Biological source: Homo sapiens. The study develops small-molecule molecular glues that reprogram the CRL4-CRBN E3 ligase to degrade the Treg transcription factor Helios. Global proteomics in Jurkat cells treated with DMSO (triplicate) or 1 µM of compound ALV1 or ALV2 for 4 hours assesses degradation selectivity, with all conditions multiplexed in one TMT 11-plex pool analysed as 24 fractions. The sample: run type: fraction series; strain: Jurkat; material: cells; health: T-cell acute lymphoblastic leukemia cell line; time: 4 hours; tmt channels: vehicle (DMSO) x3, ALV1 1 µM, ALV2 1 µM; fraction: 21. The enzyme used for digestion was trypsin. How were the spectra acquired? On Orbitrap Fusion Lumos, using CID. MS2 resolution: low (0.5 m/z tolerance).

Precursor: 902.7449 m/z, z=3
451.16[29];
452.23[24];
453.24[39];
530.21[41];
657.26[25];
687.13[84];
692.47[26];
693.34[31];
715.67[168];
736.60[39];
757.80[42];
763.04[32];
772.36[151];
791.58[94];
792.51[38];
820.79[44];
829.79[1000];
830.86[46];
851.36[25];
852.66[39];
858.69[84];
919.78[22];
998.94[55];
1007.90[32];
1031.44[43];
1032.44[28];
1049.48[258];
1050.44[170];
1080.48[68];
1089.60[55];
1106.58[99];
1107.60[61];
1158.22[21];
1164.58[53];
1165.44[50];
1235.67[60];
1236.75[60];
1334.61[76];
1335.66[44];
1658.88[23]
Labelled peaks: y5+ = 530.21, y6+ = 693.34, y8+ = 851.36, y10+ = 1049.48, y11+ = 1164.58, y13+ = 1334.61, y14++ = 736.60, b3+ = 692.47, b4+ = 791.58, b7+ = 1106.58, b8+ = 1235.67, b9++ = 687.13, y10-H2O+ = 1031.44, b11-H2O++ = 763.04, b10++ or y20+++ = 715.67, b18+++ or b11++ = 772.36, b12++ or b20+++ = 829.79, y16++ or b21+++ = 858.69, b4+ M+1 = 792.51, y10-H2O+ M+1 = 1032.44, y10+ M+1 = 1050.44, b7+ M+1 = 1107.60, y13+ M+1 = 1335.66
Shortlist:
* [TMT6plex]-FWEVISDEHGIDPTGTYHGDSD, probability 0.99
Calculated mass: 2705.2084 Da; Precursor error: +1.6 ppm; Intensity explained: 80%; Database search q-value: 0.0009; Observed mass: 2705.213 Da; Residues the ladder does not order: F1-E3, I5-D7, G10-I11, P13-T14, G15-T16, H18-D22